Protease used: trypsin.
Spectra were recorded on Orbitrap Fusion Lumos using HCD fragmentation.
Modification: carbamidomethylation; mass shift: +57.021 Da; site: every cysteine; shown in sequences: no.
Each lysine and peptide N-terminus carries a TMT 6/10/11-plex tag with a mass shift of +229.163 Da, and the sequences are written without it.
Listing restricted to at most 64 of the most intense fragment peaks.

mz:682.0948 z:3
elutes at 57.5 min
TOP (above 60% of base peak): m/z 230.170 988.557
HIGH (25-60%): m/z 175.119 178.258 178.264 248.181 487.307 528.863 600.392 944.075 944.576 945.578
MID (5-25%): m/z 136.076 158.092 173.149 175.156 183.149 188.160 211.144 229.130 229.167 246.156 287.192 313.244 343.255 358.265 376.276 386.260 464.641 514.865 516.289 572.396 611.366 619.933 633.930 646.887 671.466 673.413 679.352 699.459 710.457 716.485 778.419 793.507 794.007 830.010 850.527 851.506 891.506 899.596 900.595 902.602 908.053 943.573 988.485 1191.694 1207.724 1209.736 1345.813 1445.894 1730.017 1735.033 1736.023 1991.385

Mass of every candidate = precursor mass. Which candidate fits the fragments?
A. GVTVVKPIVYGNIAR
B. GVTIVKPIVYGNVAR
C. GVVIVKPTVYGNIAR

Answer: B
Count the b and y ions that match: 6 for A, 19 for B and 5 for C.

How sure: 0.99
Annotation: imm. Y (136.076) | y1-NH3 (158.092) | y1 (175.119) | int(PI-CO) (183.149) | int(PI) (211.144) | y2-NH3 (229.130) | cleaved tag (230.170) | y2 (246.156) | b1 (287.192) | a2 (358.265) | b2 (386.260) | b3 (487.307) | y5 (516.289) | b6^2 (528.863) | a4 (572.396) | b4 (600.392) | b8^2 (633.930) | a5 (671.466) | y10^2 (673.413) | y6 (679.352) | b5 (699.459) | y7 (778.419) | b11^2 (793.507) | b11^2 13C (794.007) | y13^2 (830.010) | b12^2 (850.527) | y8 (891.506) | y9 (988.557) | y10 (1345.813)